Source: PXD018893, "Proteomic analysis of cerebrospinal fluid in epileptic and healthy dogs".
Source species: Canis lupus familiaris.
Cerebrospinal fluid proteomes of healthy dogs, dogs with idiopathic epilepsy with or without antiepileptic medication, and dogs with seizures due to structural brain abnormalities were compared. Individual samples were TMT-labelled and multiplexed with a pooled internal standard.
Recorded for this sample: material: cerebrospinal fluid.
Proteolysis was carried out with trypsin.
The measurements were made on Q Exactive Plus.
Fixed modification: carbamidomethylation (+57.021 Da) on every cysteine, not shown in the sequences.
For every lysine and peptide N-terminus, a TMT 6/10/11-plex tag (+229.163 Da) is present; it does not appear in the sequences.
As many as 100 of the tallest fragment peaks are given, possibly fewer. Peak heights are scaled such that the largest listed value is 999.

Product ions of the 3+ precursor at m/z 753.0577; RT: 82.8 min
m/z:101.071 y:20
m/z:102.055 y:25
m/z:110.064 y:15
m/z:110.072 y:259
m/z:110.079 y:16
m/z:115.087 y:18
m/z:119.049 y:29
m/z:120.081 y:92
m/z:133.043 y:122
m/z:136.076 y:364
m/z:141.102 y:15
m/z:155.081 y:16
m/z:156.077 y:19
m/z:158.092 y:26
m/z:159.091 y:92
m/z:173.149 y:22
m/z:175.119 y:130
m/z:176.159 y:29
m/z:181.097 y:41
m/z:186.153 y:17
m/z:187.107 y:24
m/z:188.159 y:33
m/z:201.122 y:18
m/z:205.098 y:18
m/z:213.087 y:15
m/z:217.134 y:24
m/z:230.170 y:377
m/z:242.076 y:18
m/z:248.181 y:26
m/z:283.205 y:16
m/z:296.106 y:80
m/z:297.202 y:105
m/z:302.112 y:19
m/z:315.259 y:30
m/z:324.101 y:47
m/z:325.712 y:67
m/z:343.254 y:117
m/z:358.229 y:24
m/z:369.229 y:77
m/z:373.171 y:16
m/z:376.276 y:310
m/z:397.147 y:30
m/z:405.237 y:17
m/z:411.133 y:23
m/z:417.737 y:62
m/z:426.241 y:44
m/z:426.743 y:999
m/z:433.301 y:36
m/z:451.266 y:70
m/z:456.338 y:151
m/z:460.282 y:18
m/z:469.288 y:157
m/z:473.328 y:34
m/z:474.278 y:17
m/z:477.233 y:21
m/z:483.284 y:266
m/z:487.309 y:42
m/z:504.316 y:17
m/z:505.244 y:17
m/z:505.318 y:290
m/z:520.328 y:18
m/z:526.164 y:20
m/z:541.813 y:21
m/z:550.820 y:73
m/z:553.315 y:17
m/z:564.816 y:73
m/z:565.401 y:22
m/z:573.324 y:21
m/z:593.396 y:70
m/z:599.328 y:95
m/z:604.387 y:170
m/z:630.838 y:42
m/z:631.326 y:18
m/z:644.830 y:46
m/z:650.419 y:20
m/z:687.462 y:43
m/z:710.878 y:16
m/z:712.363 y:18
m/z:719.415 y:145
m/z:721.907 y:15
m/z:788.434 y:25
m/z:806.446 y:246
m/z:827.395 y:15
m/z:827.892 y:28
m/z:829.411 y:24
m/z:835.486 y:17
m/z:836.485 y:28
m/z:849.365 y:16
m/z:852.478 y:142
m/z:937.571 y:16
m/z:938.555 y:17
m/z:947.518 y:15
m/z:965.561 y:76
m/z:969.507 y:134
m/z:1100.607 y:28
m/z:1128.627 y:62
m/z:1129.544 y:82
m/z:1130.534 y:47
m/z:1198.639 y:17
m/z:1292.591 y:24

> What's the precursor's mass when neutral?
It is 2256.151 Da, since (m/z − 1.00728) × 3 gives that value.

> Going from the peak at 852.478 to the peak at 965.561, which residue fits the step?
Gap of 113.083 observed, consistent with residue mass 113.084 for leucine or isoleucine (L/I).

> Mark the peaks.
mz,ion
376.276,y(1)
505.318,y(2)
604.387,y(3)
719.415,y(4)
806.446,y(5)
969.507,y(6)
1129.544,y(7)
343.254,b(1)
456.338,b(2)
593.396,b(3)
297.202,b(3)++
650.419,b(4)
325.712,b(4)++
369.229,b(5)++
852.478,b(6)
426.743,b(6)++
965.561,b(7)
483.284,b(7)++
1128.627,b(8)
564.816,b(8)++
644.830,b(9)++
827.395,b(12)++
487.309,y(2)-H2O
788.434,y(5)-H2O
417.737,b(6)-H2O++
474.278,b(7)-H2O++
315.259,a(1)
565.401,a(3)
937.571,a(7)
296.106,int(YC-CO)
324.101,int(YC)
373.171,int(GSDL)
397.147,int(HGSD)
411.133,int(CYS)
526.164,int(CYSD)
102.055,imm(E)
110.072,imm(H)
133.043,imm(C(cam))
136.076,imm(Y)
230.170,whole tag
827.892,b(12)++ M+1

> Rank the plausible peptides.
LIHGSDLYCYSDVEK
P(correct): 0.99

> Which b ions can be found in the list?
b1, b2, b3, b4, b5, b6, b7, b8, b9 and b12.

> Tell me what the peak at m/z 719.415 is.
The m/z 719.415 peak is y(4), meaning the last 4 residues (DVEK), charge 1+.